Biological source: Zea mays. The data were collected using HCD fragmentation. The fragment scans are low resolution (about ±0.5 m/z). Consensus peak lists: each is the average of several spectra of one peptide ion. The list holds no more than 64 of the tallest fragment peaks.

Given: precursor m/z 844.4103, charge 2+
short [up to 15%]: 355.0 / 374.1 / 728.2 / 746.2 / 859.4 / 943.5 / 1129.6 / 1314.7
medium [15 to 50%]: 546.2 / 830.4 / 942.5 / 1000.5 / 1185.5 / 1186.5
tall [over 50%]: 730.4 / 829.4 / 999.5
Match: EDEEGEGIVLAGAAATR [strong]
Mods: none | Molecular formula: C69H114N20O29 | Calculated mass: 1686.8061 Da | Residues the ladder does not order: E1-E3, G5-E6, L10-A11, G12-R17
Interpreted peaks: 829.4 = y9+; 730.4 = y8+; 999.5 = y11+; 830.4 = y9+ M+1; 546.2 = y6+; 1185.5 = y13+; 1000.5 = y11+ M+1; 1186.5 = y13+ M+1; 942.5 = y10+; 374.1 = b3+; 728.2 = b7-H2O+; 943.5 = y10+ M+1; 746.2 = b7+; 1314.7 = y14+; 859.4 = b8+